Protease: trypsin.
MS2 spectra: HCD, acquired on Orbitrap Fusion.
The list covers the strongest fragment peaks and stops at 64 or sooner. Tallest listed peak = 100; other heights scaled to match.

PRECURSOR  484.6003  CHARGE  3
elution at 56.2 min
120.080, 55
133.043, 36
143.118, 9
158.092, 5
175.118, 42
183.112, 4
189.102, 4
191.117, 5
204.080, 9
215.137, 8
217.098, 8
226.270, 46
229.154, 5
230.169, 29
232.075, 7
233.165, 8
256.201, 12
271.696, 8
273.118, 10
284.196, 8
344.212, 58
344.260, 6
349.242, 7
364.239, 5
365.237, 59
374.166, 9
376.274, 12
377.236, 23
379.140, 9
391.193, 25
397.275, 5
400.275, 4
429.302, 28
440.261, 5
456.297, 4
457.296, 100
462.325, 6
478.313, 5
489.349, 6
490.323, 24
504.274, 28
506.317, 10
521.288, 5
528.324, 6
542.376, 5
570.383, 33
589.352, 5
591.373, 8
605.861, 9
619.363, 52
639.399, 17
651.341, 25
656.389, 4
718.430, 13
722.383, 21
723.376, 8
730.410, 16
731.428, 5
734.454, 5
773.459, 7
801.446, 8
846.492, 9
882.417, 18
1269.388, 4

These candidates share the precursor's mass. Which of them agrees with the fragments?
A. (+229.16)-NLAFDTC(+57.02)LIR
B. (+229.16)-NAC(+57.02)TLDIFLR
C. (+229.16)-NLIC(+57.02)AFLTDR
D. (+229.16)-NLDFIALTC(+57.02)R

Answer: C, (+229.16)-NLIC(+57.02)AFLTDR. A count of matched b and y ions gives 4 for A, 2 for B, 11 for C and 3 for D.

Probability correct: 99%
Fragment assignments: 120.080 = Imm-F, 133.043 = Imm-C(cam), 158.092 = y1-NH3+, 175.118 = y1+, 204.080 = internal C(+57.02)A-CO, 215.137 = internal LT, 230.169 = cleaved tag, 232.075 = internal C(+57.02)A, 273.118 = y2-NH3+, 344.212 = b1+, 374.166 = y3-NH3+, 379.140 = internal C(+57.02)AF, 391.193 = y3+, 429.302 = a2+, 457.296 = b2+, 504.274 = y4+, 542.376 = a3+, 570.383 = b3+, 651.341 = y5+, 722.383 = y6+, 730.410 = b4+, 801.446 = b5+, 882.417 = y7+